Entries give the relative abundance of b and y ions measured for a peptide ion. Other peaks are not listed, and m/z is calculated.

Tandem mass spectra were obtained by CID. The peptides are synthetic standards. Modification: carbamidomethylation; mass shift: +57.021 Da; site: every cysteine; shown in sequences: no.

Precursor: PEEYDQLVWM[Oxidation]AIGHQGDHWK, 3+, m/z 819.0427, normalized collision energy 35
293.143	16	y4++
321.653	20	y5++
333.192	175	y2
356.145	417	b3
454.212	75	y7++
470.251	650	y3
482.723	142	y8++
519.209	434	b4
539.265	200	y9++
574.783	77	y10++
585.278	175	y4
634.235	721	b5
642.299	248	y5
648.301	301	y11++
741.341	991	y12++
762.294	468	b6
770.358	481	y6
790.875	452	y13++
843.385	180	b14++
847.417	395	y14++
875.378	348	b7
907.414	244	b15++
907.417	244	y7
911.446	819	y15++
964.438	677	y8
968.960	571	y16++
974.447	412	b8
993.439	655	b17++
1050.491	999	y17++
1061.968	291	b18++
1077.522	364	y9
1148.560	327	y10
1155.008	294	b19++
1160.526	107	b9
1295.595	206	y11
1307.561	61	b10
1378.598	68	b11
1481.674	49	y12
1491.682	108	b12
1548.704	23	b13

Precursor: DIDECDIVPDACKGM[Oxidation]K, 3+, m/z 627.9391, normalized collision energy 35
229.118	51	b2
240.136	8	y4++
294.148	1	y2
320.151	1	y5++
344.145	22	b3
351.170	2	y3
355.670	4	y6++
413.183	6	y7++
461.710	83	y8++
473.188	19	b4
479.265	3	y4
511.244	43	y9++
567.786	17	y10++
633.218	5	b5
639.295	4	y5
705.315	122	y12++
710.332	3	y6
748.245	8	b6
766.324	3	b13++
769.836	120	y13++
794.835	10	b14++
825.359	12	y7
827.349	999	y14++
861.329	15	b7
868.352	48	b15++
883.892	7	y15++
922.412	17	y8
960.398	15	b8
1021.481	2	y9
1057.451	4	b9
1172.478	1	b10

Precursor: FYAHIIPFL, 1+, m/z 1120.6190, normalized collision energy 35
376.223	6	y3
382.176	2	b3
489.307	14	y4
519.235	64	b4
602.391	1	y5
632.319	372	b5
739.450	20	y6
745.403	999	b6
810.487	22	y7
842.456	21	b7
973.551	3	y8
989.524	101	b8

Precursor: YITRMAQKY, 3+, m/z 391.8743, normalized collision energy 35
182.081	42	y1
255.140	2	y4++
267.655	8	b4++
277.155	117	b2
310.176	12	y2
320.660	2	y5++
333.176	3	b5++
368.694	17	b6++
378.202	15	b3
398.710	8	y6++
438.235	8	y3
449.234	999	y7++
496.771	57	b8++
505.776	253	y8++
509.272	8	y4
534.303	3	b4
640.312	5	y5
665.344	1	b5
736.381	1	b6
796.413	1	y6
864.440	4	b7